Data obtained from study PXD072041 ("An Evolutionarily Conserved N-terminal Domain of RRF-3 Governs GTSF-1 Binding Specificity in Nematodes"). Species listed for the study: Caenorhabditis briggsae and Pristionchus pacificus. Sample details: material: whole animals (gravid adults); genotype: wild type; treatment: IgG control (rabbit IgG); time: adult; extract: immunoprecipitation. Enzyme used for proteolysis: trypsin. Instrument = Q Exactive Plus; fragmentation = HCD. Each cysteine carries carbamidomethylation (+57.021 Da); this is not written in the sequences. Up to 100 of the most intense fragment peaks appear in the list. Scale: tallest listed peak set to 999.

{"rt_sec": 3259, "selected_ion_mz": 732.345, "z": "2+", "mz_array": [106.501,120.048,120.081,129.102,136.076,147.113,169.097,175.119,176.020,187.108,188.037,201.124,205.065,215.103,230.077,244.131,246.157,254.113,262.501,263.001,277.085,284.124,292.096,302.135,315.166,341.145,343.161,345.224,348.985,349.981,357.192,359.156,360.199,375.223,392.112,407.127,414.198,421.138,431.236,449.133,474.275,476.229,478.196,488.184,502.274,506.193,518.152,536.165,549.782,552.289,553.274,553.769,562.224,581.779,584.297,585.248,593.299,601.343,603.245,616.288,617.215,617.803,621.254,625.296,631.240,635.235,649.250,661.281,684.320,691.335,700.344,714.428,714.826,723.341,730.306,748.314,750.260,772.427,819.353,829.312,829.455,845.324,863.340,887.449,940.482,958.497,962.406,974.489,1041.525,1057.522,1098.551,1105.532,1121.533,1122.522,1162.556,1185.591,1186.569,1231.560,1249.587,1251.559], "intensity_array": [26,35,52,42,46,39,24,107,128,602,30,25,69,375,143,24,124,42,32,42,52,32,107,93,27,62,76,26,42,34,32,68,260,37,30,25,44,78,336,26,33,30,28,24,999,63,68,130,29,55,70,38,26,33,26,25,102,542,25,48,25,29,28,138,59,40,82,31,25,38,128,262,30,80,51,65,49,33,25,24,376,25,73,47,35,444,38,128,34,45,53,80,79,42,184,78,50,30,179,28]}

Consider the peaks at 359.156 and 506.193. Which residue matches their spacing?
Peak-to-peak difference 147.037; matches methionine (M) with oxidation, residue mass 147.035.

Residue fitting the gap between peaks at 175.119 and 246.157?
They sit 71.038 apart, and that matches alanine (A) (residue mass 71.037).

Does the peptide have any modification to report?
Yes. Modification list: oxidation on M5.

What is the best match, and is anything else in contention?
{"DVSGM[+15.9949]EDLVAANAR": "99%"}

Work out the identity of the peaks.
ion	m/z
y5	502.274
a2	187.108
y6	601.343
y9	958.497
y8	829.455
b2	215.103
y4	431.236
y7	714.428
y3	360.199
y11	1162.556
y12	1249.587
y12++	625.296
precursor-CH4SO++	700.344
y2	246.157
y1	175.119
SGM[+15.9949] internal	292.096
y12-CH4SO++	593.299
b3	302.135
y10	1105.532
precursor-H2O++	723.341
y12-CH4SO	1185.591
SGM[+15.9949]E internal	421.138
b8	863.340
y10++	553.274
GM[+15.9949] internal	205.065
b4	359.156
b5	506.193
b4-H2O	341.145
y11-CH4SO	1098.551
M[+15.9949]E internal	277.085
b7	750.260
y12-H2O++	616.288
b6	635.235
b9	962.406
y9-H2O	940.482
y11++	581.779
b3-H2O	284.124
M[+15.9949]ED internal	392.112
y11-CH4SO++	549.782
a5	478.196
GM[+15.9949]ED internal	449.133
b5-H2O	488.184
VSG internal	244.131

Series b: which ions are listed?
b2, b3, b4, b5, b6, b7, b8 and b9.

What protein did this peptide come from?
26S proteasome non-ATPase regulatory subunit 13 (WBGene00112274, A0A2A6B9J5, Pristionchus pacificus), residues 373 to 386.

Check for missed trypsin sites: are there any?
Zero.